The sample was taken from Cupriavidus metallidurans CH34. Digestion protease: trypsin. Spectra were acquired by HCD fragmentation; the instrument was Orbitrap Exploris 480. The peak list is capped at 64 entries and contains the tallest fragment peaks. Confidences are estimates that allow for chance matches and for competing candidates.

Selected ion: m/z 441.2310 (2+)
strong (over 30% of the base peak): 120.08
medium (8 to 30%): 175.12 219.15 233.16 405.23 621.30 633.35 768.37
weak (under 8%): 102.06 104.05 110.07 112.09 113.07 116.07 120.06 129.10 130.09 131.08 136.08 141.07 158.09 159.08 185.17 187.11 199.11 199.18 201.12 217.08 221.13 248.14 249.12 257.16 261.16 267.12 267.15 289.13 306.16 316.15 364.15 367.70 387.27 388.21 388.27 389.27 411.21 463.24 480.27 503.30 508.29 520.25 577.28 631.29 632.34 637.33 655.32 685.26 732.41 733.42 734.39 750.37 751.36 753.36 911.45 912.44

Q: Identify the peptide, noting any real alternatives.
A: IFTDVMR
Chance of being right: 99%

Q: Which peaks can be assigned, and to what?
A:
104.05  imm. M
112.09  imm. R-NH3
120.08  imm. F
158.09  y1-NH3+
175.12  y1+
217.08  internal TD
221.13  internal FT-CO
233.16  a2+
249.12  internal FT
261.16  b2+
289.13  y2-NH3+
306.16  y2+
316.15  internal TDV
364.15  internal FTD
405.23  y3+
520.25  y4+
621.30  y5+
750.37  y6-H2O+
768.37  y6+

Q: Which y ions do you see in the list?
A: y1, y2, y3, y4, y5 and y6.

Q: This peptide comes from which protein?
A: NADPH-dependent 7-cyano-7-deazaguanine reductase (queF, Q1LRI7), residues 230 to 236.

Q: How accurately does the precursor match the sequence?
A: Computed m/z 441.2311, giving -0.3 ppm error.